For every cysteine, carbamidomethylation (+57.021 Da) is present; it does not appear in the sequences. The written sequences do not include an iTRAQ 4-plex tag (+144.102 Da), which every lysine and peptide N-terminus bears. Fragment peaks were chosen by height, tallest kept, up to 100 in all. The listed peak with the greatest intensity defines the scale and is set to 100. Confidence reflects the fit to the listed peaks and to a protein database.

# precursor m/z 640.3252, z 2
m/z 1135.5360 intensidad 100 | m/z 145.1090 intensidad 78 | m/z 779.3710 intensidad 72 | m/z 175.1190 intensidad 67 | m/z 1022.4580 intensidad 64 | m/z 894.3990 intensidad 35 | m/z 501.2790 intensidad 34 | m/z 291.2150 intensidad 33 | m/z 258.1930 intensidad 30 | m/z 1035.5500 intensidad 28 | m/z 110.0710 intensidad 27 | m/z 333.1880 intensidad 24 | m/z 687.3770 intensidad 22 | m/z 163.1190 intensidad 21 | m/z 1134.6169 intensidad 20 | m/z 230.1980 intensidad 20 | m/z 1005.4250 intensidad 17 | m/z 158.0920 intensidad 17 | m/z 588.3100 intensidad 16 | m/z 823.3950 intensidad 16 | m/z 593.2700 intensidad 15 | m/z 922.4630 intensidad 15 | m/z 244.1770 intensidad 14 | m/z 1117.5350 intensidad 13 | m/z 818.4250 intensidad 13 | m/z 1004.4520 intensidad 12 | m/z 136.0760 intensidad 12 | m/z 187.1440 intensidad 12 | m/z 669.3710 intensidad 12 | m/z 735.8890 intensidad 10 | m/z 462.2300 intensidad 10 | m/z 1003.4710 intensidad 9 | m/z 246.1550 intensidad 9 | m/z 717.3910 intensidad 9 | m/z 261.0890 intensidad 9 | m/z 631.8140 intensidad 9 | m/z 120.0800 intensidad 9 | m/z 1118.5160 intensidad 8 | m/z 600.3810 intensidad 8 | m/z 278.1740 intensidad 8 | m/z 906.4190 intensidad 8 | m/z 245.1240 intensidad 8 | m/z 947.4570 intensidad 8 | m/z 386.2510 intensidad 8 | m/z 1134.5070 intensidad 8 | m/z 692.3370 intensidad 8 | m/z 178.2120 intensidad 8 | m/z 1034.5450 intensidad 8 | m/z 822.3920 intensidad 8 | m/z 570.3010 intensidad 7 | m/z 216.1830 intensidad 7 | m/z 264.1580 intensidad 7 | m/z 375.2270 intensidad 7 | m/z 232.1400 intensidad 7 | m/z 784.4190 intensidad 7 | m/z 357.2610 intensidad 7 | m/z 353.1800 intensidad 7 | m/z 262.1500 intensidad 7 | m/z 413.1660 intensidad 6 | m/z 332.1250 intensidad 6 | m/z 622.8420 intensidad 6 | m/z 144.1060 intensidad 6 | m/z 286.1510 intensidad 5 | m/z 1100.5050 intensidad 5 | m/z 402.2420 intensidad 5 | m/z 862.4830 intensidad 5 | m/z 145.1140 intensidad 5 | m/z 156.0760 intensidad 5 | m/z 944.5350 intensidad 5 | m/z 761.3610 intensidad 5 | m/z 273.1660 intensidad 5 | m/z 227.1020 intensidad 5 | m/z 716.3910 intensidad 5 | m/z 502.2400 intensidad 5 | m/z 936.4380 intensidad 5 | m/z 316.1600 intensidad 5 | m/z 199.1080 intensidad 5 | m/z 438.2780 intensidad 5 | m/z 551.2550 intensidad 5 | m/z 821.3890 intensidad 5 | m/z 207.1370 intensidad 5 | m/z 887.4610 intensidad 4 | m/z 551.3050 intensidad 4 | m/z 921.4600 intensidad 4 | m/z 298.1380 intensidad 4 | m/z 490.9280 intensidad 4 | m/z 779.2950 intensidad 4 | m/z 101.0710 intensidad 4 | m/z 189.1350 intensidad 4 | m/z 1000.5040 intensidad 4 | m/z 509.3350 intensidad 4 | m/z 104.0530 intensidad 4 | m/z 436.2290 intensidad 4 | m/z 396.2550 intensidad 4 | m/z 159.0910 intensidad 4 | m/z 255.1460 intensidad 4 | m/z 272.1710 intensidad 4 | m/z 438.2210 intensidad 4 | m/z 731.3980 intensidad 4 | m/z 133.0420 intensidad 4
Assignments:
  101.0710 imm Q
  104.0530 imm M
  145.1090 cleaved tag
  158.0920 y1-NH3
  175.1190 y1
  230.1980 a1
  245.1240 y2-NH3
  258.1930 b1
  261.0890 int ME
  262.1500 y2
  316.1600 y3-NH3
  332.1250 int MEA
  333.1880 y3
  386.2510 b2
  462.2300 y4
  501.2790 b3
  570.3010 b4-H2O
  588.3100 b4
  593.2700 y5
  631.8140 p-NH3++
  669.3710 b5-H2O
  687.3770 b5
  692.3370 y6
  761.3610 y7-H2O
  779.3710 y7
  818.4250 b6
  894.3990 y8
  947.4570 b7
  1004.4520 y9-H2O
  1005.4250 y9-NH3
  1022.4580 y9
Proposed peptide: LQDSVMEASR
ID confidence: 0.99
Formula: C49[13C]3H90N15[15N]O19S
Calculated mass: 1278.6360 Da
Precursor error: -0.1 ppm
Cleavages seen: 9 of 9
Precursor neutral mass: 1278.636 Da

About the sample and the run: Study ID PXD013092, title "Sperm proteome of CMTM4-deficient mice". In terms of species, the sample is from Mus musculus. Sample details: material: sperm; itraq mix: Cmtm4 knockout and wild type. Cleavage enzyme: trypsin. MS used: Q Exactive.